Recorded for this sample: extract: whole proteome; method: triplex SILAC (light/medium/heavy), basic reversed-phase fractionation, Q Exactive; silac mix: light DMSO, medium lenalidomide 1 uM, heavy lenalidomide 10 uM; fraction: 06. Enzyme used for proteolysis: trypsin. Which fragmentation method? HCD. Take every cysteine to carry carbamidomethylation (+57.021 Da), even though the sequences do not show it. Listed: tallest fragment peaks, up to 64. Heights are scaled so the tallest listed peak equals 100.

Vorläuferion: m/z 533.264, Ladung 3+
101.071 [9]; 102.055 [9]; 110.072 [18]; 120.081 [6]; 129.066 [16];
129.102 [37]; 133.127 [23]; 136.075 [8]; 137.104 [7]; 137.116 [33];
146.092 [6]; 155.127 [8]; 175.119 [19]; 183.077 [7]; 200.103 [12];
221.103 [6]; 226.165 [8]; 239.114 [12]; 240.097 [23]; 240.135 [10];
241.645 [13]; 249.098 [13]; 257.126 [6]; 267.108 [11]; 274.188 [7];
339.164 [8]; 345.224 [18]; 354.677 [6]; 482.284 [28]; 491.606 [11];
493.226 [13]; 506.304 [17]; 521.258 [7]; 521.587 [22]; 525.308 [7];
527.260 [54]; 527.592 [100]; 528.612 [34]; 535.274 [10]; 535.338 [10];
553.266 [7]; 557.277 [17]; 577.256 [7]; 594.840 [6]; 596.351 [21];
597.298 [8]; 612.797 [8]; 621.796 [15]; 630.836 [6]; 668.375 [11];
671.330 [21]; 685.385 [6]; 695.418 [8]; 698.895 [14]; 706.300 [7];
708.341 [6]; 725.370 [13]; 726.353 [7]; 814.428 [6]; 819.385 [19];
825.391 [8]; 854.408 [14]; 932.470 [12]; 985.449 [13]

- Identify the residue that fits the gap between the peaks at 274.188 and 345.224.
  A residue mass of 71.037, that of alanine (A), matches the observed gap of 71.036.

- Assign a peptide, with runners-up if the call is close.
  {"QQVEKMEQDHAVR": "99%"}

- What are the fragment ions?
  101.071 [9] a1; 102.055 [9] Imm-E; 110.072 [18] Imm-H; 120.081 [6] ?; 129.066 [16] ?;
129.102 [37] ?; 133.127 [23] ?; 136.075 [8] ?; 137.104 [7] ?; 137.116 [33] ?;
146.092 [6] ?; 155.127 [8] ?; 175.119 [19] y1; 183.077 [7] ?; 200.103 [12] ?;
221.103 [6] ?; 226.165 [8] ?; 239.114 [12] b2-H2O; 240.097 [23] b2-NH3; 240.135 [10] ?;
241.645 [13] y4²⁺; 249.098 [13] ?; 257.126 [6] b2; 267.108 [11] ?; 274.188 [7] y2;
339.164 [8] b3-NH3; 345.224 [18] y3; 354.677 [6] y6-NH3²⁺; 482.284 [28] y4; 491.606 [11] ?;
493.226 [13] y8²⁺; 506.304 [17] ?; 521.258 [7] ?; 521.587 [22] ?; 525.308 [7] ?;
527.260 [54] parent-H2O³⁺; 527.592 [100] parent-NH3³⁺; 528.612 [34] ?; 535.274 [10] ?; 535.338 [10] ?;
553.266 [7] ?; 557.277 [17] y9²⁺; 577.256 [7] ?; 594.840 [6] ?; 596.351 [21] ?;
597.298 [8] ?; 612.797 [8] y10-H2O²⁺; 621.796 [15] y10²⁺; 630.836 [6] ?; 668.375 [11] ?;
671.330 [21] y11²⁺; 685.385 [6] ?; 695.418 [8] ?; 698.895 [14] ?; 706.300 [7] ?;
708.341 [6] y6-NH3; 725.370 [13] y6; 726.353 [7] b6-H2O; 814.428 [6] ?; 819.385 [19] ?;
825.391 [8] ?; 854.408 [14] y7; 932.470 [12] ?; 985.449 [13] y8